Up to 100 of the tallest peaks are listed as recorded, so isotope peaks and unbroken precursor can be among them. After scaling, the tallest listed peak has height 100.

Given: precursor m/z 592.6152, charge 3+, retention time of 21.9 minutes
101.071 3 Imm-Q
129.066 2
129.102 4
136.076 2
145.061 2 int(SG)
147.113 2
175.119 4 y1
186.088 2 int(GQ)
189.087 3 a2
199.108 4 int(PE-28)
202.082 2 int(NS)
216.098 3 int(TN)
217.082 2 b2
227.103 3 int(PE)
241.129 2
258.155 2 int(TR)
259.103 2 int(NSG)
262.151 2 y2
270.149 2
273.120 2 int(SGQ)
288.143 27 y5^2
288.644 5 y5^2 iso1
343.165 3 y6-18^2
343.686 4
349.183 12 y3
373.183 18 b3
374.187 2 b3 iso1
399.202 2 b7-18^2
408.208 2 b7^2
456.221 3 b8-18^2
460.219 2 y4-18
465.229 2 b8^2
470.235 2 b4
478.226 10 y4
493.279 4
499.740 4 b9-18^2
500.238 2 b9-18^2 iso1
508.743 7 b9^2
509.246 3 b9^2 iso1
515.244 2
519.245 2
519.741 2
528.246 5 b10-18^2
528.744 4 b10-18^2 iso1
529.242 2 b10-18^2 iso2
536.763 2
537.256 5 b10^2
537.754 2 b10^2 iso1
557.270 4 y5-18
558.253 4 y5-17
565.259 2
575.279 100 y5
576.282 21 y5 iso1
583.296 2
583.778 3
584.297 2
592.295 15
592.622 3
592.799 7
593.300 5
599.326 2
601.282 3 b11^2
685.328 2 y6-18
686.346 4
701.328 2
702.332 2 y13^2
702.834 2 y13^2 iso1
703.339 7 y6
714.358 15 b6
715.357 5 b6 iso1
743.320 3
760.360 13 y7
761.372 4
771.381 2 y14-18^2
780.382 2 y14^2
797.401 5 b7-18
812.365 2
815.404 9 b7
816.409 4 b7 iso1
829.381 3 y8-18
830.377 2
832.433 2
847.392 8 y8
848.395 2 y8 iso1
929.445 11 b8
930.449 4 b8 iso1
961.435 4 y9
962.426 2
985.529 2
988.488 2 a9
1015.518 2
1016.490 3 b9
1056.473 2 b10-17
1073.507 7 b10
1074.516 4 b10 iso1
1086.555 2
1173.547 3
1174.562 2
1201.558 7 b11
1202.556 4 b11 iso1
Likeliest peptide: DTRPPFTNSGQPESSR (prob. 99%)
Modified residues: none
Elemental formula: C73H114N24O28
Error: +0.2 ppm
Intensity explained: 80%
Cleavages seen: 13 of 15
Measured neutral mass: 1774.824 Da
Order not fixed by the main ion series: D1-T2, P5-F6

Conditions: Sample details: run type: standard. Dissociation method: HCD. Sample: chemically synthesised peptides.